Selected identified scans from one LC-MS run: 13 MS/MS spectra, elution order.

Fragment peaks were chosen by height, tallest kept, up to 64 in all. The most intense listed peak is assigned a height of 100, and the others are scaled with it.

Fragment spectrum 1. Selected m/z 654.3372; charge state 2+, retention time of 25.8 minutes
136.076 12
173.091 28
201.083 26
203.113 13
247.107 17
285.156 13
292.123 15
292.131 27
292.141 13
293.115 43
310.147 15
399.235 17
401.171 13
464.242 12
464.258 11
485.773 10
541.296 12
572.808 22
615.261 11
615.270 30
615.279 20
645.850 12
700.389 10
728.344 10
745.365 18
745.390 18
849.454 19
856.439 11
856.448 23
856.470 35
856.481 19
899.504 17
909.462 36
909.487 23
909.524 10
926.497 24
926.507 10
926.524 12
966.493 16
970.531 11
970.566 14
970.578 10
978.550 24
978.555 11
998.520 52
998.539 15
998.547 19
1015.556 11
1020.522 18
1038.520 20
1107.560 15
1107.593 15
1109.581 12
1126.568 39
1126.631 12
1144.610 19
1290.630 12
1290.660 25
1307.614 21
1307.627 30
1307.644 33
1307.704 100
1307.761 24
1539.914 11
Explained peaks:
- 136.076: immonium Y
- 173.091: a2
- 201.083: b2
- 293.115: y2-NH3
- 399.235: internal ERL
- 464.242: b8²⁺
- 615.270: b5
- 728.344: b6
- 856.448: b7
- 909.487: b8-H2O
- 970.531: a9
- 978.550: y8
- 998.520: b9
- 1107.593: y9
- 1126.568: b10
- 1307.644: parent
Sequence: AEEERLKAAQY
Reliability: 0.99
Monoisotopic mass: 1306.6517 Da | Matched intensity: 31% | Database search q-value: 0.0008

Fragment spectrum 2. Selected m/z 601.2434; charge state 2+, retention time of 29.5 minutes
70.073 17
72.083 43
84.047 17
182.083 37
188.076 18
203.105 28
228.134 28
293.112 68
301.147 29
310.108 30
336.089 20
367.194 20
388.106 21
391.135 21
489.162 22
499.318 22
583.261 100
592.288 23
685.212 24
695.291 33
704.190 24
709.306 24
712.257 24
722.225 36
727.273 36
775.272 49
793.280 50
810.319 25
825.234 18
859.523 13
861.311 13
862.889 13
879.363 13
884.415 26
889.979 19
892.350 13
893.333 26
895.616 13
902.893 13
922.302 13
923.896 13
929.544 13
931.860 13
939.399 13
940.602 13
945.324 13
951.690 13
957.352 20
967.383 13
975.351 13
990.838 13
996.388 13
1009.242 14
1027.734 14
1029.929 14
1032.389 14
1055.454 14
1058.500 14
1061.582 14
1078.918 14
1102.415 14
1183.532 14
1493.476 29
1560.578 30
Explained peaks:
- 72.083: immonium V
- 84.047: immonium E-H2O
- 182.083: y1
- 391.135: b3
- 775.272: b7-H2O
- 793.280: b7
- 892.350: b8
Sequence: M(+15.99)ENDDTAVQY
Reliability: 0.99
Monoisotopic mass: 1200.4605 Da | Matched intensity: 16% | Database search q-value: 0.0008

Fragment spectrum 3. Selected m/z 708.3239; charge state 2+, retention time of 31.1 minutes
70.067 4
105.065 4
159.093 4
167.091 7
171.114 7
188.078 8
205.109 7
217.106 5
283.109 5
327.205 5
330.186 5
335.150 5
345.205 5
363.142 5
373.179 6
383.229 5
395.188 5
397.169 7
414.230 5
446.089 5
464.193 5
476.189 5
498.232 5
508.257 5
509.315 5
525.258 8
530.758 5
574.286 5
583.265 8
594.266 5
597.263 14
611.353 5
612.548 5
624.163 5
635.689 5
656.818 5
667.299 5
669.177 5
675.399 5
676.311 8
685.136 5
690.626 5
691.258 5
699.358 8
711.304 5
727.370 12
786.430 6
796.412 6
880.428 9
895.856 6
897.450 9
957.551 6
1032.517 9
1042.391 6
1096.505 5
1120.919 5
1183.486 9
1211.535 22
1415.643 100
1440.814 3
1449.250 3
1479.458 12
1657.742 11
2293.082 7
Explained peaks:
- 70.067: immonium P
- 159.093: immonium W
- 373.179: b3
- 597.263: b10-H2O²⁺
- 727.370: b6
- 1211.535: b10
Sequence: SERPKESM(+15.99)YSW
Reliability: 0.90
Monoisotopic mass: 1414.6187 Da | Matched intensity: 12% | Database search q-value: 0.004

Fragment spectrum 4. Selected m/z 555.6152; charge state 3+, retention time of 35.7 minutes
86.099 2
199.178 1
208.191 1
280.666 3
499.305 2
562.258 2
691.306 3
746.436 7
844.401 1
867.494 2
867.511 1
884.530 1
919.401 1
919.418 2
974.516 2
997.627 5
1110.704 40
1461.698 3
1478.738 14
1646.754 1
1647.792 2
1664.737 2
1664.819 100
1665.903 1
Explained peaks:
- 86.099: immonium L/I
- 562.258: b4
- 691.306: b5
- 844.401: y6-NH3
- 919.418: b7
- 974.516: y7
- 1664.819: parent
Sequence: REFEELDTQRRW
Reliability: 0.90
Monoisotopic mass: 1663.8067 Da | Matched intensity: 56% | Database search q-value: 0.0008

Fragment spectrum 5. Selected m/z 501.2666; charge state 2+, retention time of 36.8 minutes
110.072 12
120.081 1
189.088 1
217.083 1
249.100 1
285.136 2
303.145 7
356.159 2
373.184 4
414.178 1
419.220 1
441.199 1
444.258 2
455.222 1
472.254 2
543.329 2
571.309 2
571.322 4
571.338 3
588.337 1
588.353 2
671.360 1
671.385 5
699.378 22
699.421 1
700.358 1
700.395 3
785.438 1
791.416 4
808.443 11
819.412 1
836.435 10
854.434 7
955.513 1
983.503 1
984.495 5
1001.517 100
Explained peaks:
- 110.072: immonium H
- 120.081: immonium F
- 189.088: a2
- 217.083: b2
- 285.136: y2-H2O
- 303.145: y2
- 356.159: b3-NH3
- 373.184: b3
- 414.178: y3-NH3
- 444.258: a4
- 455.222: b4-NH3
- 472.254: b4
- 543.329: a5
- 571.322: b5
- 671.385: a6
- 699.378: b6
- 785.438: y6
- 808.443: a7
- 819.412: b7-NH3
- 836.435: b7
- 1001.517: parent
Sequence: SERVVQHF
Reliability: 0.99
Monoisotopic mass: 1000.5090 Da | Matched intensity: 84% | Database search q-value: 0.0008

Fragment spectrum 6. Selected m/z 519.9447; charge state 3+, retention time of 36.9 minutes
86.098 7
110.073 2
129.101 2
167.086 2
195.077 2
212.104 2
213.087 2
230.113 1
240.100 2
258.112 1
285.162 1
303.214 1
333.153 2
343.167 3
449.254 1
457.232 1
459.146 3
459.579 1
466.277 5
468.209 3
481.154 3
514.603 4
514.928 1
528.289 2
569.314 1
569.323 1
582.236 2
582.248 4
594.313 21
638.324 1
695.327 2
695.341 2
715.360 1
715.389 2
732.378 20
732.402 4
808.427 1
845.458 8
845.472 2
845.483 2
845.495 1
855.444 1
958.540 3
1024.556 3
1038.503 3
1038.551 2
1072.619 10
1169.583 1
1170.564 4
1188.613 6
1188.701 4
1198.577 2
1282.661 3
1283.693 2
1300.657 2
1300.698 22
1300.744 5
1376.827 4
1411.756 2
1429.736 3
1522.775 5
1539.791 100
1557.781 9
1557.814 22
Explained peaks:
- 86.098: immonium L/I
- 110.073: immonium H
- 230.113: a2
- 240.100: b2-H2O
- 258.112: b2
- 449.254: y3-NH3
- 466.277: y3
- 468.209: b4-H2O
- 528.289: y8-NH3²⁺
- 582.248: b5-H2O
- 594.313: y9²⁺
- 695.341: b6-H2O
- 715.360: y5-NH3
- 715.389: y11²⁺
- 732.378: y5
- 808.427: b7-H2O
- 845.458: y6
- 958.540: y7
- 1169.583: y9-H2O
- 1283.693: y10-NH3
- 1300.698: y10
- 1411.756: y11-H2O
- 1429.736: y11
Sequence: QELDNLLHEKRY
Reliability: 0.99
Monoisotopic mass: 1556.7947 Da | Matched intensity: 34% | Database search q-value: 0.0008

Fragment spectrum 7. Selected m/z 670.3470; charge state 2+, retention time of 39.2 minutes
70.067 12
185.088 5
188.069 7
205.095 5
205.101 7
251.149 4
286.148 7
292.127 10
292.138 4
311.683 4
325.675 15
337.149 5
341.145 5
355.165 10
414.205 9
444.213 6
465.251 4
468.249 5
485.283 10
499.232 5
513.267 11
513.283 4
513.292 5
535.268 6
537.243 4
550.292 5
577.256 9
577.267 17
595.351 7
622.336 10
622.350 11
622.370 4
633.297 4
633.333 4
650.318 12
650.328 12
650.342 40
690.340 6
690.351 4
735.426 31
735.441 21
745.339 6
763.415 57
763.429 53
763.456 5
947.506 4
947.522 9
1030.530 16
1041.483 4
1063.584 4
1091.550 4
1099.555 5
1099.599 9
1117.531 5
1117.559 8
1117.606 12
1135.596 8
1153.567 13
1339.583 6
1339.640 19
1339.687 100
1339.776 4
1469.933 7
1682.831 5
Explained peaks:
- 70.067: immonium P
- 205.095: y1
- 286.148: b2
- 292.127: y2
- 325.675: b5²⁺
- 414.205: b3
- 465.251: b8-H2O²⁺
- 485.283: a4
- 513.283: b4
- 577.267: y5
- 650.342: b5
- 690.351: y6
- 735.426: a6
- 763.415: b6
- 947.506: b8
- 1030.530: b9-H2O
- 1117.559: b10-H2O
- 1135.596: b10
- 1339.687: parent
Sequence: REQVHLPSTSW
Reliability: 0.99
Monoisotopic mass: 1338.6680 Da | Matched intensity: 50% | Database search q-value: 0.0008

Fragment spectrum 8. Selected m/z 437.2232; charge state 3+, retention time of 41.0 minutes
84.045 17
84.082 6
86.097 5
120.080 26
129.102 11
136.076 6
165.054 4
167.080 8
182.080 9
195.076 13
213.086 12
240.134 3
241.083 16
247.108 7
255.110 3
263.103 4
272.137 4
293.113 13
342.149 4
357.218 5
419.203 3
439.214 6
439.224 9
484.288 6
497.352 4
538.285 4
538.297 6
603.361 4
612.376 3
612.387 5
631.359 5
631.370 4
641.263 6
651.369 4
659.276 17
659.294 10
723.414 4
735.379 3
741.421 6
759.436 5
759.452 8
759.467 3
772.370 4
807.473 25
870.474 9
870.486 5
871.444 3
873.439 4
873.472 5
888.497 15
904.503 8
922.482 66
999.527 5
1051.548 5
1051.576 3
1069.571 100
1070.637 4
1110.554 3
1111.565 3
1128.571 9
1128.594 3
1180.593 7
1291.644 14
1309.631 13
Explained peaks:
- 84.045: immonium E-H2O
- 86.097: immonium L/I
- 136.076: immonium Y
- 182.080: y1
- 241.083: b2-H2O
- 293.113: y2-H2O
- 439.214: y3
- 871.444: b7
- 904.503: y7-H2O
- 999.527: b8
- 1051.576: y8
- 1110.554: b9-H2O
- 1111.565: b9-NH3
- 1128.571: b9
- 1180.593: y9
Sequence: EEELKELKEY
Reliability: 0.95
Monoisotopic mass: 1308.6449 Da | Matched intensity: 19% | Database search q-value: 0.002

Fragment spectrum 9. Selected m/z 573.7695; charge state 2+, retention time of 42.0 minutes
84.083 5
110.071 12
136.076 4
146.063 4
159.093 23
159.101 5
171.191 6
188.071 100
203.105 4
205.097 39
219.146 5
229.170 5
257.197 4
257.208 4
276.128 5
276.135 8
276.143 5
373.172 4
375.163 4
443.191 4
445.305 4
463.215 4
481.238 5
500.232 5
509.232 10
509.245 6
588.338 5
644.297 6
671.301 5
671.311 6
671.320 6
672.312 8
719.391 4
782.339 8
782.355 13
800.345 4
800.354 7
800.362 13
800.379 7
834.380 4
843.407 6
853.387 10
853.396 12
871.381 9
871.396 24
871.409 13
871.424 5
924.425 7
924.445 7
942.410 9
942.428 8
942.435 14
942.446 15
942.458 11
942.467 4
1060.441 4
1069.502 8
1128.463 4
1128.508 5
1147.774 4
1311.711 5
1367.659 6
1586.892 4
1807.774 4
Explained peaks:
- 110.071: immonium H
- 136.076: immonium Y
- 159.093: immonium W
- 205.097: y1
- 276.135: y2
- 481.238: a4
- 500.232: y8-H2O²⁺
- 509.232: b4
- 509.245: y8²⁺
- 782.339: b6-H2O
- 800.354: b6
- 843.407: a7
- 853.387: b7-H2O
- 871.396: b7
- 871.409: y7-NH3
- 924.425: b8-H2O
- 942.435: b8
Sequence: EELHYQAAW
Reliability: 0.99
Monoisotopic mass: 1145.5142 Da | Matched intensity: 35% | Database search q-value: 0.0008

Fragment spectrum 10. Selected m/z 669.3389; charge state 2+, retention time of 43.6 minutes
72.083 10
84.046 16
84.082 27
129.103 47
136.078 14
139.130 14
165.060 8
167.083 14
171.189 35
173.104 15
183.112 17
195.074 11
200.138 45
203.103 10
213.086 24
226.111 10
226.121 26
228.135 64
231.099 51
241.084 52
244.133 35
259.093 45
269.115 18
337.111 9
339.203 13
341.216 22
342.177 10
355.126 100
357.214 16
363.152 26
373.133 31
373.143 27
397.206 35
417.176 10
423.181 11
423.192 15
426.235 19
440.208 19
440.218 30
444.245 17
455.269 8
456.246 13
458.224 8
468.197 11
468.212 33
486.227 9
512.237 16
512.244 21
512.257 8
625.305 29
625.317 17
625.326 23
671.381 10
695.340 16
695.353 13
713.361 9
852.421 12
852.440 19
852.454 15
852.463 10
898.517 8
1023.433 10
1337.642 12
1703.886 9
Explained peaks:
- 84.082: immonium K-NH3
- 136.078: immonium Y
- 231.099: a2
- 241.084: b2-H2O
- 259.093: b2
- 269.115: y2
- 341.216: internal INI
- 342.177: internal NIN
- 355.126: b3-H2O
- 357.214: internal LDK
- 373.133: b3
- 397.206: y3
- 444.245: internal LDKS
- 456.246: internal NILD
- 458.224: a4
- 468.212: b4-H2O
- 486.227: b4
- 512.237: y4
- 625.317: y5
- 695.340: b6-H2O
- 852.440: y7
Sequence: EENINILDKSY
Reliability: 0.99
Monoisotopic mass: 1336.6511 Da | Matched intensity: 42% | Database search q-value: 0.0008

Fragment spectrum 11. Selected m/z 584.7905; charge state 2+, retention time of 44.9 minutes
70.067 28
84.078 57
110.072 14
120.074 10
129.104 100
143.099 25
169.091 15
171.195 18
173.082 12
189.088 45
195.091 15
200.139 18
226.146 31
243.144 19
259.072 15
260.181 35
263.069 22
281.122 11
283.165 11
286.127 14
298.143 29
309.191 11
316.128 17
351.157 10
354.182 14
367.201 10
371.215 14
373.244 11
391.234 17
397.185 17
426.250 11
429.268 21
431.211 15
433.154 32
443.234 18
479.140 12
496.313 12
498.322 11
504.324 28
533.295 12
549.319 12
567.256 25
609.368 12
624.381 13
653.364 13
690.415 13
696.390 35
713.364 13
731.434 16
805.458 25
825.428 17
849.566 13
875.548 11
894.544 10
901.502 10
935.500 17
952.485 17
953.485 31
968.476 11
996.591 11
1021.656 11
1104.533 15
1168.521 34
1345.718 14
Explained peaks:
- 189.088: a2
- 391.234: y3
- 479.140: b4
- 504.324: y4
- 690.415: y6
- 805.458: y7
- 952.485: y8
Sequence: SEM(+15.99)DSVLMKI
Reliability: 0.90
Monoisotopic mass: 1167.5515 Da | Matched intensity: 13% | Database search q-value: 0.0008

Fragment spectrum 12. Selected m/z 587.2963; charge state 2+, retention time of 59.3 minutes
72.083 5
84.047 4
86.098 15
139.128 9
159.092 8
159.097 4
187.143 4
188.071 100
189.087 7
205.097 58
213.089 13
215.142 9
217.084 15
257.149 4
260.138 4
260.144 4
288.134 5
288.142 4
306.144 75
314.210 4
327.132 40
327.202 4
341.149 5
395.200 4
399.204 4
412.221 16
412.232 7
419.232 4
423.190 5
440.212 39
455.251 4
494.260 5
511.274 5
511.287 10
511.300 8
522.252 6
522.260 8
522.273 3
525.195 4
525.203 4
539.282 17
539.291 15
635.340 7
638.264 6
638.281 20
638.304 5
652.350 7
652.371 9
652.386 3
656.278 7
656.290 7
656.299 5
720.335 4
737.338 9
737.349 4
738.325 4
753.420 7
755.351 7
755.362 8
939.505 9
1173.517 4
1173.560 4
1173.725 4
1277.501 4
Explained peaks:
- 72.083: immonium V
- 86.098: immonium L/I
- 159.092: immonium W
- 189.087: a2
- 205.097: y1
- 217.084: b2
- 288.134: y2-H2O
- 306.144: y2
- 314.210: internal VIT
- 327.132: internal PDN
- 327.202: internal NLV
- 419.232: y3
- 525.195: b5-H2O
- 539.282: internal PDNLV
- 638.281: b6-H2O
- 652.371: internal PDNLVI
- 656.290: b6
- 737.349: b7-H2O
- 738.325: b7-NH3
- 755.362: b7
- 939.505: y8-H2O
Sequence: SEPDNLVITW
Reliability: 0.99
Monoisotopic mass: 1172.5714 Da | Matched intensity: 45% | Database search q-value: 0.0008

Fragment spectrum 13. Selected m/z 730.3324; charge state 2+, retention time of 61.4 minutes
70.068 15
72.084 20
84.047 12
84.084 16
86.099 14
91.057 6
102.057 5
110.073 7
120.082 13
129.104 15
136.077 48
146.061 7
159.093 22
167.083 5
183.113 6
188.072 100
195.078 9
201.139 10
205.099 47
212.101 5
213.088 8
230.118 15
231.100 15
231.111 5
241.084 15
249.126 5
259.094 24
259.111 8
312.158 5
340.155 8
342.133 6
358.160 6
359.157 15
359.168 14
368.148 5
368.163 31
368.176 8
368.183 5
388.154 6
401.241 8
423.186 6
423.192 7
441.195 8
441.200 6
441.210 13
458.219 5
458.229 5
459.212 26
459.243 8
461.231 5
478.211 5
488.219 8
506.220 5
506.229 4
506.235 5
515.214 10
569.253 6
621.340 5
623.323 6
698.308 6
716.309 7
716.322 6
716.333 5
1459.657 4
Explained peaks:
- 102.057: a1
- 120.082: immonium F
- 136.077: immonium Y
- 159.093: immonium W
- 205.099: y1
- 231.100: a2
- 241.084: b2-H2O
- 259.094: b2
- 340.155: b3-H2O
- 358.160: b3
- 359.157: internal TQE
- 368.163: y2
- 441.200: b4-H2O
- 458.229: internal EVTQ
- 459.212: b4
- 478.211: y3-H2O
- 506.229: internal TQEF
- 569.253: b5-H2O
- 698.308: b6-H2O
- 716.309: b6
Sequence: EEVTQEFTQYW
Reliability: 0.99
Monoisotopic mass: 1458.6303 Da | Matched intensity: 41% | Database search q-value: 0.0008

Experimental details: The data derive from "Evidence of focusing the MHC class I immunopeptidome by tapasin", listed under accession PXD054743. Sample species: Homo sapiens. Experimental condition: strain: LCL 721.220; material: B-lymphoblast cell line; genotype: HLA-B*44:02 with tapasin; extract: MHC class I immunoaffinity purified peptides, acid eluted; fraction: 7. A protease was not used on the sample before the peptides were measured. The data come from TripleTOF 5600.